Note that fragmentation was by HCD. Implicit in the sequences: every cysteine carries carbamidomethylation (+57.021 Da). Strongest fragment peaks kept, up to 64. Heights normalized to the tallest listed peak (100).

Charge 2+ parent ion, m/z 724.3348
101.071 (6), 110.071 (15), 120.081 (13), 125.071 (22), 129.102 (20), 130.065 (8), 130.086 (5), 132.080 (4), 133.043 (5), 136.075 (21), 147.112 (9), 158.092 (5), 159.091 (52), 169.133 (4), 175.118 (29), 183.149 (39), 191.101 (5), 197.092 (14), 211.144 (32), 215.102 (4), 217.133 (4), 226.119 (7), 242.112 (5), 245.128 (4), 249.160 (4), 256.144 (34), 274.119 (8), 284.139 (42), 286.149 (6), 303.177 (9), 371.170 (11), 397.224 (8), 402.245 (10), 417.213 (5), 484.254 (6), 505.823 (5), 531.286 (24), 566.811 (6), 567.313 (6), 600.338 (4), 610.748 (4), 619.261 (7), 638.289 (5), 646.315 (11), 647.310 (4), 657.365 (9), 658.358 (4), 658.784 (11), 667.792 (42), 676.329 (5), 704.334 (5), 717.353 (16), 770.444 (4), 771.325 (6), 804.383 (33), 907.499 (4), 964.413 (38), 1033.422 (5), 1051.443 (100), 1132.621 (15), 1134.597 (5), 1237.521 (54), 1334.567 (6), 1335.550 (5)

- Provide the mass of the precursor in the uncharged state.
  It comes to 1446.655 Da, via (m/z − 1.00728) × 2.

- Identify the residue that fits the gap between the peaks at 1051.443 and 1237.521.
  The residue matching the gap of 186.078 is tryptophan (W), residue mass 186.079.

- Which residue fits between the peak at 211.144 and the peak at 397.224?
  The gap comes to 186.080. The residue that fits is tryptophan (W), residue mass 186.079.

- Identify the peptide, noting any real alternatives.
  1. LPWSCSADEVQR, 0.99

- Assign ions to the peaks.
  175.118 [y1], 303.177 [y2], 402.245 [y3], 531.286 [y4], 646.315 [y5], 717.353 [y6], 804.383 [y7], 964.413 [y8], 1051.443 [y9], 1237.521 [y10], 619.261 [y10^2], 1334.567 [y11], 667.792 [y11^2], 211.144 [b2], 397.224 [b3], 484.254 [b4], 158.092 [y1-NH3], 286.149 [y2-NH3], 610.748 [y10-NH3^2], 658.784 [y11-H2O^2], 183.149 [a2], 256.144 [int(PW-CO)], 274.119 [int(WS)], 284.139 [int(PW)], 371.170 [int(PWS)], 101.071 [Imm-Q], 133.043 [Imm-C(cam)], 159.091 [Imm-W]

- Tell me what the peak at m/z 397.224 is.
  m/z 397.224 is assigned as b3, that is, the first 3 residues (LPW), charge 1+.

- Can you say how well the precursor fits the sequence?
  The error is -0.8 ppm relative to the theoretical m/z of 724.3354.